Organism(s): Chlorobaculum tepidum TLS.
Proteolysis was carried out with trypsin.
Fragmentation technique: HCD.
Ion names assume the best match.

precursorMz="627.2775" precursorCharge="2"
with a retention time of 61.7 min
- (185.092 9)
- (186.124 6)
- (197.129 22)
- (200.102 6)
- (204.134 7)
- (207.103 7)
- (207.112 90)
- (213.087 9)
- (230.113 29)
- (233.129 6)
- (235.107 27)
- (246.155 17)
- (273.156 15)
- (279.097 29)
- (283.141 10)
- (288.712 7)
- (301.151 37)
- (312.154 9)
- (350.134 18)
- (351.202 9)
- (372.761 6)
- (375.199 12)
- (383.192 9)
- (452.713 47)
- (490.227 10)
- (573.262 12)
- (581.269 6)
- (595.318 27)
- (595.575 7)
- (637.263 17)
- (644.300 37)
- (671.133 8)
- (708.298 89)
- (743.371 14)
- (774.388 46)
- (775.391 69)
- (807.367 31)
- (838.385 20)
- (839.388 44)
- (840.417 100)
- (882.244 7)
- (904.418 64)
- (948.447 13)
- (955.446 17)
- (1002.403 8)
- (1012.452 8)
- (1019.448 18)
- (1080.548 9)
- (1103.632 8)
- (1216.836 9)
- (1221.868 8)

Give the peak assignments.
246.155 y2
375.199 y3
490.227 y4
637.263 y5
708.298 y6
807.367 y7
904.418 y8
452.713 y8++
1019.448 y9
235.107 b2
350.134 b3
573.262 y5-CH4SO
644.300 y6-CH4SO
743.371 y7-CH4SO
840.417 y8-CH4SO
955.446 y9-CH4SO
207.112 a2
312.154 internal DPV
383.192 internal DPVA

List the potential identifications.
AYDPVAM(ox)DEAR, confident, 99%

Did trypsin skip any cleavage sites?
No missed sites.

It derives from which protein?
UDP-glucose 6-dehydrogenase (CT1177, Q8KD77), residues 354 to 364.

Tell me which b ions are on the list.
b2 and b3.